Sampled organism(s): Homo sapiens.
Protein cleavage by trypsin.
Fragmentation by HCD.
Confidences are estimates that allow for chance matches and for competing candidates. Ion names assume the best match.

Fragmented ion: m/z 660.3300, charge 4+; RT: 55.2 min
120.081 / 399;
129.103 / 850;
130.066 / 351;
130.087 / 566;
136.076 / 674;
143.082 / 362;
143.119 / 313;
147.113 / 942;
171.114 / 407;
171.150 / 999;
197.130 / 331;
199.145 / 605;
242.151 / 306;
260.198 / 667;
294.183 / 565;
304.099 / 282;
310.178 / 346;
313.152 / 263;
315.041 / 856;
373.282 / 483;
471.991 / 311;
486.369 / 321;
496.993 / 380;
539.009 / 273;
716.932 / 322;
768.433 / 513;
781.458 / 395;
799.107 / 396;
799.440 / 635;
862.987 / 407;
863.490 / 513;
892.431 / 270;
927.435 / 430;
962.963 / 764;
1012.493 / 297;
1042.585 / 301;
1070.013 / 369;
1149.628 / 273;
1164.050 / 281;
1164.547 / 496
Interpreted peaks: {"y1 +K": 147.11, "y2 +F": 294.18, "y15++": 927.44, "y16++ +A": 962.96, "y17++ +V": 1012.49, "y18++ +D": 1070.01, "y20++ +GM": 1164.05, "b2 +VV": 199.15, "y1-H2O": 129.10, "y1-NH3": 130.09, "b21-NH3++": 1164.55, "a2": 171.15, "int VAA": 242.15, "int GMD": 304.10, "imm. F": 120.08, "imm. Y": 136.08}
Suggested sequence: VVIGMDVAASEFYRN[+0.9840]GKYDLDFK
Posterior probability: 90%
PTMs: deamidation on N15 | Theoretical neutral mass: 2637.2785 Da | Mass error: +4.7 ppm | Intensity explained: 48% | Bond coverage: 8 of 22